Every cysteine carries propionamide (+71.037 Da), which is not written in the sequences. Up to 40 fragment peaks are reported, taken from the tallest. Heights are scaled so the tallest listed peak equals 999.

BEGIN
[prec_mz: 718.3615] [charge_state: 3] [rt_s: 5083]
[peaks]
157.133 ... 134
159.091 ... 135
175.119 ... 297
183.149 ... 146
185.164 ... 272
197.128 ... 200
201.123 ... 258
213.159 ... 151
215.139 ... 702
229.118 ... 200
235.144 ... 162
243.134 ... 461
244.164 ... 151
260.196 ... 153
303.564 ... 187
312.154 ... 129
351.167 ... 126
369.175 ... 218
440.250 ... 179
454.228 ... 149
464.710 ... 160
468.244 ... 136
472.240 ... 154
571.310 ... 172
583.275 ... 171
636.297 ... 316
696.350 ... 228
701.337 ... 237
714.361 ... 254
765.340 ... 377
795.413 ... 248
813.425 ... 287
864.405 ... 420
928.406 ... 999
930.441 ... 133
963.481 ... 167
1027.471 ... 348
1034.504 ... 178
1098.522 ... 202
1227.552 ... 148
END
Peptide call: ELSGVDLVIEAVYEDM(ox)NLK (99%)
Modified residues: oxidation on M16 | Share of listed intensity explained: 72% | Bonds covered: 10 of 18 | From protein: Peroxisomal bifunctional enzyme (EHHADH, A0AAA9SND8) | Location: 371-389 | Residues whose order the peaks leave open: E1-L2, S3-L7, D15-N17, L18-K19
Marked peaks: 185.164 -> internal LV-CO | 201.123 -> internal LS | 213.159 -> internal LV | 215.139 -> a2 | 229.118 -> internal DL | 243.134 -> b2 | 260.196 -> y2 | 312.154 -> b3-H2O | 369.175 -> b4-H2O | 464.710 -> y7++ | 468.244 -> b5-H2O | 583.275 -> b6-H2O | 636.297 -> y5 | 696.350 -> b7-H2O | 714.361 -> b7 | 765.340 -> y6 | 795.413 -> b8-H2O | 813.425 -> b8 | 864.405 -> y7-CH4SO | 928.406 -> y7 | 963.481 -> y8-CH4SO | 1027.471 -> y8 | 1098.522 -> y9 | 1227.552 -> y10

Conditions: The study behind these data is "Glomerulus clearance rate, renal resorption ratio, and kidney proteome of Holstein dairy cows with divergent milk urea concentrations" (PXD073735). The sample under study is from Bos taurus. Recorded for this sample: strain: German Holstein; material: kidney cortex and medulla; medium: total mixed ration, 15% crude protein. Peptides were generated by digestion with trypsin. The peptides were measured on Q Exactive HF.